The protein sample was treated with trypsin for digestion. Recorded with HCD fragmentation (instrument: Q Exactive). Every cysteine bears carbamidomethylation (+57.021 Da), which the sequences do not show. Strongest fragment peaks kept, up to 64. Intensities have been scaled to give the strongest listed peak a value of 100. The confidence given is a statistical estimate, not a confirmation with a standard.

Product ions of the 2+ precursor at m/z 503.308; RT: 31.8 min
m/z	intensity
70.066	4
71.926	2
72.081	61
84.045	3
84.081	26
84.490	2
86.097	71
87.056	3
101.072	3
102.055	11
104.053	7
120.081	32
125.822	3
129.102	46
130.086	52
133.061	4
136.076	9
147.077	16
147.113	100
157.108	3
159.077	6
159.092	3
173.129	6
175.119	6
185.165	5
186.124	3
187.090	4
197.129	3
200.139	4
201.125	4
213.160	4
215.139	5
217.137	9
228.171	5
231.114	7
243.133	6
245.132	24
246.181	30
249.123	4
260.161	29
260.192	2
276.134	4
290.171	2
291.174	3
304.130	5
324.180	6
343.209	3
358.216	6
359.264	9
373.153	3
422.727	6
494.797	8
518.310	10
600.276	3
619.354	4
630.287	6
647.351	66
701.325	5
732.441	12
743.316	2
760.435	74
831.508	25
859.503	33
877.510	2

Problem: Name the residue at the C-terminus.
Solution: Lysine (K)

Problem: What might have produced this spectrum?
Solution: RFTLELVK
Match confidence: 95%

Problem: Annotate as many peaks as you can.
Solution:
  147.113 y1
  246.181 y2
  359.264 y3
  518.310 b4
  647.351 b5
  324.180 b5 2+
  760.435 b6
  859.503 b7
  129.102 y1-H2O
  130.086 y1-NH3
  228.171 y2-H2O
  343.209 y6-NH3 2+
  619.354 a5
  732.441 a6
  831.508 a7
  494.797 p-NH3 2+
  185.165 internal-LV-CO
  197.129 internal-TL-H2O
  213.160 internal-LV
  215.139 internal-TL
  231.114 internal-FT-H2O
  243.133 internal-LE
  249.123 internal-FT
  72.081 imm. V
  84.045 imm. E-H2O
  84.081 imm. K-NH3
  86.097 imm. L/I
  102.055 imm. E
  120.081 imm. F

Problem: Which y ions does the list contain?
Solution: y1, y2 and y3.

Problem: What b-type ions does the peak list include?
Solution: b4, b5, b6 and b7.